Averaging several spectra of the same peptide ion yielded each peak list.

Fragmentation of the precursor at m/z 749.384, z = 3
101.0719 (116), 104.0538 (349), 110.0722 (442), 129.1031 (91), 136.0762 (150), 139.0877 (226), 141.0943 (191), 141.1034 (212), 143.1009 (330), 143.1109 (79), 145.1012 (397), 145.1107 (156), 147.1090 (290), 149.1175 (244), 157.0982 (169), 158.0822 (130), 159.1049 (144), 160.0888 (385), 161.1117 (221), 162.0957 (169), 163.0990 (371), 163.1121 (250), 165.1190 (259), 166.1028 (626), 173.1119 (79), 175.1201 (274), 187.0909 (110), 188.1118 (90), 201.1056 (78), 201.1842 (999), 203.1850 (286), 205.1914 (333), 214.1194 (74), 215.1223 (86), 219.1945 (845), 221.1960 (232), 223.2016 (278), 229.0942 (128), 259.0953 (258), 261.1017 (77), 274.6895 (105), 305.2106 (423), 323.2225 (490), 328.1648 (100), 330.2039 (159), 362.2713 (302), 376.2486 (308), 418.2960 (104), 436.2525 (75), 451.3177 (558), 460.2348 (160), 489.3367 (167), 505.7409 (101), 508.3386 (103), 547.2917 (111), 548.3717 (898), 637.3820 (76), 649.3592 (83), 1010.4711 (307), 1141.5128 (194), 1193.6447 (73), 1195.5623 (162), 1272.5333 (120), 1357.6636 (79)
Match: [iTRAQ8plex]-AIC[Carbamidomethyl]GSC[Carbamidomethyl]GMMVNNVPK[iTRAQ8plex]
Probability correct: 99%
Could also be: none in contention
Molecular formula: C79[13C]14H160N26[15N]2O27S4
Calculated monoisotopic mass: 2245.1301 Da
Bond coverage: 7 of 14
From protein: Fumarate reductase iron-sulfur subunit (frdB, P0AC47)
Protein's organism: Escherichia coli
Residues the ladder does not order: G4-G7, M9-V13
Fragment assignments:
101.0719 116 ?
104.0538 349 Imm-M
110.0722 442 ?
129.1031 91 ?
136.0762 150 ?
139.0877 226 ?
141.0943 191 ?
141.1034 212 ?
143.1009 330 ?
143.1109 79 ?
145.1012 397 ?
145.1107 156 ?
147.1090 290 ?
149.1175 244 ?
157.0982 169 ?
158.0822 130 ?
159.1049 144 ?
160.0888 385 ?
161.1117 221 ?
162.0957 169 ?
163.0990 371 ?
163.1121 250 ?
165.1190 259 ?
166.1028 626 ?
173.1119 79 ?
175.1201 274 ?
187.0909 110 ?
188.1118 90 ?
201.1056 78 ?
201.1842 999 ?
203.1850 286 ?
205.1914 333 ?
214.1194 74 ?
215.1223 86 ?
219.1945 845 ?
221.1960 232 ?
223.2016 278 ?
229.0942 128 ?
259.0953 258 ?
261.1017 77 ?
274.6895 105 y2^2+
305.2106 423 whole tag
323.2225 490 ?
328.1648 100 ?
330.2039 159 ?
362.2713 302 ?
376.2486 308 b1
418.2960 104 ?
436.2525 75 ?
451.3177 558 y1
460.2348 160 ?
489.3367 167 b2
505.7409 101 ?
508.3386 103 ?
547.2917 111 ?
548.3717 898 y2
637.3820 76 ?
649.3592 83 b3
1010.4711 307 b7
1141.5128 194 b8
1193.6447 73 ?
1195.5623 162 ?
1272.5333 120 ?
1357.6636 79 ?

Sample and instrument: Derived from Escherichia coli. Fragmentation mode: HCD.